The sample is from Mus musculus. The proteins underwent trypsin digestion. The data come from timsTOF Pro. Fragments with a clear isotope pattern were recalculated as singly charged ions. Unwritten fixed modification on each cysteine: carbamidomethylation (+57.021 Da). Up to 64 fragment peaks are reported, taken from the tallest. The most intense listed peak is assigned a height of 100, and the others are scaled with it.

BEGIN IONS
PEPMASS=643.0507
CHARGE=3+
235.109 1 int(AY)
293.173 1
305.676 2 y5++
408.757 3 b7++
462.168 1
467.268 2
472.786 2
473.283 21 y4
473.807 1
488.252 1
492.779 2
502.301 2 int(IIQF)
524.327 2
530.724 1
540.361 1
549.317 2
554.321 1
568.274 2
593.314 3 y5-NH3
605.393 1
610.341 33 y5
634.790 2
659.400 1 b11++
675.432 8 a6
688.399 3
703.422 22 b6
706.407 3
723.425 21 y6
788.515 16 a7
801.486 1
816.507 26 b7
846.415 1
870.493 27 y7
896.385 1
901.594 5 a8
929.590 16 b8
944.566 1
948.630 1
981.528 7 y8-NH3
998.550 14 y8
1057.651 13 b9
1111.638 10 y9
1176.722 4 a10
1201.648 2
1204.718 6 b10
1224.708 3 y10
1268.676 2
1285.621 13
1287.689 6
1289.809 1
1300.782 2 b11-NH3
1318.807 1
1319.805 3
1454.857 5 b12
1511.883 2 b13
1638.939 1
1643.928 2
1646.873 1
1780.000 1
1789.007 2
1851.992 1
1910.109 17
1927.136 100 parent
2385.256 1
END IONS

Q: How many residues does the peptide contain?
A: Peptide length = 16 residues.

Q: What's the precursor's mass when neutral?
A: It is 1926.130 Da, since (m/z − 1.00728) × 3 gives that value.

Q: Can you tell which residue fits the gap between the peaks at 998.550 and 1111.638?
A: For a gap of 113.088, the match is leucine or isoleucine (L/I), with residue mass 113.084.

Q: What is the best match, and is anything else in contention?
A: KRLAYAIIQFLHGQLR, 98%